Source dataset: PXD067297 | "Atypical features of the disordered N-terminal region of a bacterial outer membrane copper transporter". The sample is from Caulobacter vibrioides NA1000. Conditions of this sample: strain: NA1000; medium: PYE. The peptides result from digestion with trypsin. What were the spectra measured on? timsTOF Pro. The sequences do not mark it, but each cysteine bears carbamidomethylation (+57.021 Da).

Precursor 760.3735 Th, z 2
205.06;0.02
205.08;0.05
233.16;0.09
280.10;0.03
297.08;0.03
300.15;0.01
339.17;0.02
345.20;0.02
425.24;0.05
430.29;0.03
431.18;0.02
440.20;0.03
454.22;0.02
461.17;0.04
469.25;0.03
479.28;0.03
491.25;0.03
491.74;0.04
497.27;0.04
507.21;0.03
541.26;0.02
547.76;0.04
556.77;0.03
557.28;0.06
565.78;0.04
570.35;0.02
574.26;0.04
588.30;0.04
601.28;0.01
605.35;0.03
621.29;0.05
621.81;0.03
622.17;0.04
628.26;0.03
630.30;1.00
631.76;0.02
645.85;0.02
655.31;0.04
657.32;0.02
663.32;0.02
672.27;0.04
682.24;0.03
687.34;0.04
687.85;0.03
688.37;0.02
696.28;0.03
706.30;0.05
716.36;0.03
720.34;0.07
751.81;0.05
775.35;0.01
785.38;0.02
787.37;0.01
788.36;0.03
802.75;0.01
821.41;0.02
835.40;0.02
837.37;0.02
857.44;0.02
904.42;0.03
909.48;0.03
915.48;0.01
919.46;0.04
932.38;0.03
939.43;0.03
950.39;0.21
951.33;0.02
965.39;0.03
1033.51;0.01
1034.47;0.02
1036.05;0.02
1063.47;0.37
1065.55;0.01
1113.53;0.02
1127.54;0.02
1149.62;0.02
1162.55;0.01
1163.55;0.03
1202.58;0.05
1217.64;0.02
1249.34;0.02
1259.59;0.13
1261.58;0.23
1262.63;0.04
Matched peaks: {"a2": 233.16, "y4": 507.21, "y11-H2O++": 621.29, "y11++": 630.30, "y5": 663.32, "y6": 720.34, "b8": 857.44, "y8-H2O": 932.38, "y8": 950.39, "y9": 1063.47, "y10": 1162.55, "y11": 1259.59}
Best hit: FIPVLDDGRLDME
ID confidence: 0.99
Lower-ranked matches: none
Formula: C67H106N16O22S
Precursor error: -4.2 ppm
Share of listed intensity explained: 47%
Bond coverage: 7 of 12
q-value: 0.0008
Observed mass: 1518.732 Da
Cleavage: one end was not made by the enzyme
Order not fixed by the main ion series: F1-I2, L10-E13